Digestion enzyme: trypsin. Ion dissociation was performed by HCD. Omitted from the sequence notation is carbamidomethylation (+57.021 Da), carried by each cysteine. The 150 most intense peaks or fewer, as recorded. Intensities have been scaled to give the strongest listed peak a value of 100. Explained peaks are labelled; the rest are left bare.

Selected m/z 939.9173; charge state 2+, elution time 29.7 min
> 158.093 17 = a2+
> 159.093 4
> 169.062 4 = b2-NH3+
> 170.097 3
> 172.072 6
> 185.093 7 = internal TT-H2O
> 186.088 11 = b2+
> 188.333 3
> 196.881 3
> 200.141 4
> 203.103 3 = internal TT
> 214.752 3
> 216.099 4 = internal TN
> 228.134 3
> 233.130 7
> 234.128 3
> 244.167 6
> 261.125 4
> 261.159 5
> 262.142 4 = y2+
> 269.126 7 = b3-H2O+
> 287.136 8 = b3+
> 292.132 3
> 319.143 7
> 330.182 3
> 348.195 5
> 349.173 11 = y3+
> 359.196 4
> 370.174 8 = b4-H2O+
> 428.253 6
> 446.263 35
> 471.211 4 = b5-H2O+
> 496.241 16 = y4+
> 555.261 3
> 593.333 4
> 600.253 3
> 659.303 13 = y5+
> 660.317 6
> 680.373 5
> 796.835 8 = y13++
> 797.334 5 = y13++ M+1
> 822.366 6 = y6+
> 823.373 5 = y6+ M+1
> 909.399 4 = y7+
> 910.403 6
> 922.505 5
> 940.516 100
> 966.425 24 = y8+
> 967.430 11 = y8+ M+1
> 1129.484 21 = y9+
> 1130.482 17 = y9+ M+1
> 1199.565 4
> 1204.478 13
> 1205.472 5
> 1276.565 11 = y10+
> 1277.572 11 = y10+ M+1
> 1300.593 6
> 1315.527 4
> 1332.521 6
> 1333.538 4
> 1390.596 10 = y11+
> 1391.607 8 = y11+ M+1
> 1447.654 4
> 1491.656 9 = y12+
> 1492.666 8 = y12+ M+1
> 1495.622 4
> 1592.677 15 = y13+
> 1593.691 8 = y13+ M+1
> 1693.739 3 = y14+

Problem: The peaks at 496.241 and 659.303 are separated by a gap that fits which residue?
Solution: They sit 163.062 apart, and that matches tyrosine (Y) (residue mass 163.063).

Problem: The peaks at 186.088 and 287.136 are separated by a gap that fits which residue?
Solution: The difference is 101.048, which corresponds to threonine (T), residue mass 101.048.

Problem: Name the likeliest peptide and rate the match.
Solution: NATTTNFYGSYYFSDK (confidence 99%)

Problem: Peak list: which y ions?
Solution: y2, y3, y4, y5, y6, y7, y8, y9, y10, y11, y12, y13 and y14.

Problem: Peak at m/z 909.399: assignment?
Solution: Ion y7+ is the peak at m/z 909.399: the last 7 residues (SYYFSDK), charge 1+.

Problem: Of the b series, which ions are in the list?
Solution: b2 and b3.